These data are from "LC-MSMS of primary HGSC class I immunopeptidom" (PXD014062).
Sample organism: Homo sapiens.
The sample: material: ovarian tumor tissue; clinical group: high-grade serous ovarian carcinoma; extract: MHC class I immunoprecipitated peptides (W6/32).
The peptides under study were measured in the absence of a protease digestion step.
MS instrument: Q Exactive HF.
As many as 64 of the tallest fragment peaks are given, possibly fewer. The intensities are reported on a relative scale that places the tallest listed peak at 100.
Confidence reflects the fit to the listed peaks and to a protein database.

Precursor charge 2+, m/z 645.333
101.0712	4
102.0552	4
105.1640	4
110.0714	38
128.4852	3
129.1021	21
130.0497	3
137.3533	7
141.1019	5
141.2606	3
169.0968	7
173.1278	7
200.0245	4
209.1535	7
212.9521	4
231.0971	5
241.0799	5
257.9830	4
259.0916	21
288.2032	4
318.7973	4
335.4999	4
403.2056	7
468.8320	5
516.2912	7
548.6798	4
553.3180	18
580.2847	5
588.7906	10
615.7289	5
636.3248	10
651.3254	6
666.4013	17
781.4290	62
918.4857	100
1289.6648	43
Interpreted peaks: 288.2032 (y_2), 553.3180 (y_4), 666.4013 (y_5), 781.4290 (y_6), 918.4857 (y_7), 516.2912 (y_8++), 259.0916 (b_2), 241.0799 (b_2-H2O), 102.0552 (a_1), 231.0971 (a_2), 636.3248 (precursor-H2O++), 101.0712 (Q immonium), 110.0714 (H immonium)
Peptide call: EEIHDLHQRI - firm
Modifications: none
Formula: C55H88N18O18
Monoisotopic mass: 1288.6524 Da
Matched intensity: 63%
Bond coverage: 6 of 9
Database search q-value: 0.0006
Source protein: Epoxide hydrolase 1 (EPHX1, P07099)
Species: Homo sapiens
Stretches of unproven order: H7-Q8, R9-I10